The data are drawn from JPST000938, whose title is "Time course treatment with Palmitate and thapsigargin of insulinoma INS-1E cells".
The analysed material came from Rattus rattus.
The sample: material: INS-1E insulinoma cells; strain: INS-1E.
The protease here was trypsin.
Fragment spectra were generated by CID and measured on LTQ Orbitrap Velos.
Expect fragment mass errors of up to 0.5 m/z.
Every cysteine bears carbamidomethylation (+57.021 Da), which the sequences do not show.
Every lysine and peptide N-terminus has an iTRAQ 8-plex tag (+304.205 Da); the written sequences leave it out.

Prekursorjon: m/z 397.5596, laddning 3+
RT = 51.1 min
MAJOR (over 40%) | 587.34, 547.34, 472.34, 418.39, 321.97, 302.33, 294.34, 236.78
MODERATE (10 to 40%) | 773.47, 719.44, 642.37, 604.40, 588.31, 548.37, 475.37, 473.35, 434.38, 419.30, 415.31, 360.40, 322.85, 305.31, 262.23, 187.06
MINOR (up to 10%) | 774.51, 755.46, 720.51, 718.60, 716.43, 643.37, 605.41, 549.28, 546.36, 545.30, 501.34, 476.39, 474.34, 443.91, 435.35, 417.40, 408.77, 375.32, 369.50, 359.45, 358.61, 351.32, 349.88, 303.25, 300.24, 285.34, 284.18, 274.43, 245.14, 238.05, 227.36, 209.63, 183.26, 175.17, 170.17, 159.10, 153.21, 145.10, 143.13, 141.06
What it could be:
1. LGEDPLSR (confidence 99%)
Modified residues: only the fixed ones
Precursor error: -3.3 ppm
Bond coverage: 7 of 7
Precursor neutral mass: 1189.657 Da
Annotated peaks:
  175.17 y1+
  262.23 y2+
  375.32 y3+
  472.34 y4+
  236.78 y4++
  587.34 y5+
  294.34 y5++
  716.43 y6+
  773.47 y7+
  418.39 b1+
  475.37 b2+
  604.40 b3+
  719.44 b4+
  360.40 b4++
  408.77 b5++
  245.14 y2-NH3+
  755.46 y7-H2O+
  419.30 b1+ isotope
  473.35 y4+ isotope
  476.39 b2+ isotope
  588.31 y5+ isotope
  605.41 b3+ isotope
  720.51 b4+ isotope
  774.51 y7+ isotope